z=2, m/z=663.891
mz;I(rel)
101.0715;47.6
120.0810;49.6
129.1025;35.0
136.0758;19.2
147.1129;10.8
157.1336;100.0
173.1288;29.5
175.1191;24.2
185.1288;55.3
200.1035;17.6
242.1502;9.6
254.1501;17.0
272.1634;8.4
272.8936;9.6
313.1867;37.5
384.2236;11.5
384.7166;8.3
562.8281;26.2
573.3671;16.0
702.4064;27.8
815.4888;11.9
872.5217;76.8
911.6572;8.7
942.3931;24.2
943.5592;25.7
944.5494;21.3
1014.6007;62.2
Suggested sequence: ALQLLNKLEER - 0.90
Modifications: none | Formula: C58H103N17O18 | Calculated monoisotopic mass: 1325.7667 Da | Explained intensity: 45% | Cleavages seen: 3 of 10 | From protein: Arbitrium receptor (A0A8I3AZZ2) | Protein positions: 315-325 | Measured neutral mass: 1325.767 Da
Assigned peaks: {"imm Q": 101.0715, "a2": 157.1336, "y1": 175.1191, "b2": 185.1288, "b3": 313.1867, "y9-H2O^2": 562.8281, "y8": 1014.6007}

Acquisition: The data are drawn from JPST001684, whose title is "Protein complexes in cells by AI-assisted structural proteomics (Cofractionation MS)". Species of origin: Bacillus subtilis subsp. subtilis str. 168. The study maps protein–protein interactions in Bacillus subtilis by combining in-cell crosslinking MS, co-fractionation MS and AlphaFold-Multimer structure prediction. In this co-fractionation dataset, lysates of cells crosslinked in vivo with DSSO and of untreated cells (three replicates each) were separated by size exclusion chromatography and fractions analysed by label-free LC-MS/MS to compare co-elution profiles. Recorded for this sample: strain: 168. Digestion protease: trypsin. The measurements were made on Q Exactive.